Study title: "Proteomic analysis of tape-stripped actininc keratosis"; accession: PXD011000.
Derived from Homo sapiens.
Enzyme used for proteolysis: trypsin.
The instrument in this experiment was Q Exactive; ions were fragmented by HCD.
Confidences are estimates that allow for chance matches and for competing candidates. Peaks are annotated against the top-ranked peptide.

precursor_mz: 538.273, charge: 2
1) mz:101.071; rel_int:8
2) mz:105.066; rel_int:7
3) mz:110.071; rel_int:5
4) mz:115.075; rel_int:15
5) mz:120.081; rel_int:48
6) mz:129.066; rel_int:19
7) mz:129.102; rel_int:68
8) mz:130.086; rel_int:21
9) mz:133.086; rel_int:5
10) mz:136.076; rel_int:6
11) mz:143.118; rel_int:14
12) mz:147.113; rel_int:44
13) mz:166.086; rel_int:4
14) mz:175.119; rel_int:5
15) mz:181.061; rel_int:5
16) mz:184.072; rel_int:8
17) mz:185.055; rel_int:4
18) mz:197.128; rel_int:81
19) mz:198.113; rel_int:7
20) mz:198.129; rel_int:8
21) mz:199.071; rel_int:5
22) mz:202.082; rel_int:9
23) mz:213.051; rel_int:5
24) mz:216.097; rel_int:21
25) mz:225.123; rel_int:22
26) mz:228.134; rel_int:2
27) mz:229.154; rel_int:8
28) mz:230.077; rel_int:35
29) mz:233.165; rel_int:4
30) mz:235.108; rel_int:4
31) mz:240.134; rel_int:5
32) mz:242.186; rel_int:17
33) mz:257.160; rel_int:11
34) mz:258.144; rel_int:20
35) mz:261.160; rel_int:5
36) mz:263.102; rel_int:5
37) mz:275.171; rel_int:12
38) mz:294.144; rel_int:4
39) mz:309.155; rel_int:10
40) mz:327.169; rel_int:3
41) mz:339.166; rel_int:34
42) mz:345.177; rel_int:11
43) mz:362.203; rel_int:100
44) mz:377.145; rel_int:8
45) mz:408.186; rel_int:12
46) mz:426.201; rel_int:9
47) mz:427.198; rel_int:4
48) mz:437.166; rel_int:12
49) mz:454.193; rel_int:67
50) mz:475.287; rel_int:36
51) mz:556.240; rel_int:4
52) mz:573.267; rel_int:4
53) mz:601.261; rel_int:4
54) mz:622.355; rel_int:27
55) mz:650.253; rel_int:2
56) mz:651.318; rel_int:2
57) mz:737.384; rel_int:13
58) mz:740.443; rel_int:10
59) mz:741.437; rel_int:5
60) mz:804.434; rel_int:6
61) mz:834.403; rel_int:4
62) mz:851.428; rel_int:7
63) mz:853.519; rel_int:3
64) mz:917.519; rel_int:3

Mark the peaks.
{"y1+": 147.113, "y2+": 275.171, "y3+": 362.203, "y4+": 475.287, "y5+": 622.355, "y6+": 737.384, "y7+": 851.428, "b2+": 225.123, "b3+": 339.166, "b4+": 454.193, "b5+": 601.261, "y1-H2O+": 129.102, "y1-NH3+": 130.086, "y2-H2O+": 257.160, "y2-NH3+": 258.144, "y3-NH3+": 345.177, "y7-NH3+": 834.403, "b4-NH3+": 437.166, "a2+": 197.128, "a4+": 426.201, "a5+": 573.267, "int. ND-CO": 202.082, "int. SQ": 216.097, "int. IN": 228.134, "int. ND": 230.077, "int. FI-CO": 233.165, "int. DF-CO": 235.108, "int. FI": 261.160, "int. DF": 263.102, "int. NDF": 377.145, "Imm-Q": 101.071, "Imm-F": 120.081}

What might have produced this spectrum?
(-17.03)-QINDFISQK, probability 99%

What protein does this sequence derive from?
Serpin A12 (SERPINA12, Q8IW75), residues 176 to 184.

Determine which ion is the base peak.
The m/z 362.203 peak is y3+, meaning the last 3 residues (SQK), charge 1+.

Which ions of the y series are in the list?
y1, y2, y3, y4, y5, y6 and y7.